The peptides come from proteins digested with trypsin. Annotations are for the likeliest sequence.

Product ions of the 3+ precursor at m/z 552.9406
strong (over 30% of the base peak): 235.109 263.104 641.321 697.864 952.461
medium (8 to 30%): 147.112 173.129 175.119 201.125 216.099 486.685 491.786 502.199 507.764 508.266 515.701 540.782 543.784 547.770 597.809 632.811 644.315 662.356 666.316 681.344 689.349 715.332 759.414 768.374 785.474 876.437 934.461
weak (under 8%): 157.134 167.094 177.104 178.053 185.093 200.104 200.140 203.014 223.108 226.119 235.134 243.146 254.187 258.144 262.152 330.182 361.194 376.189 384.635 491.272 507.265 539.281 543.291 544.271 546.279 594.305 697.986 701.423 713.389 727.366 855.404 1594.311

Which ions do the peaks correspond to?
147.112: y1 +K
594.305: y6
681.344: y7 +S
768.374: y8 +S
855.404: y9 +S
952.461: y10 +P
540.782: y11(2+) +K
597.809: y12(2+) +N
641.321: y13(2+) +S
697.864: y14(2+) +L
263.104: b2 +DF
376.189: b3 +L
934.461: y10-18
632.811: y13-17(2+)
689.349: y14-17(2+)
235.109: a2
173.129: int. LS-28
185.093: int. PS
201.125: int. LS
243.146: int. NK

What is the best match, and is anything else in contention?
DFLSNKPSSSSSSVSK - confident

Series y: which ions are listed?
y1, y6, y7, y8, y9, y10, y11, y12, y13 and y14.

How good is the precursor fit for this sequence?
The calculated m/z equals 552.9407; accordingly, the error equals -0.2 ppm.

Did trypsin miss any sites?
No missed sites.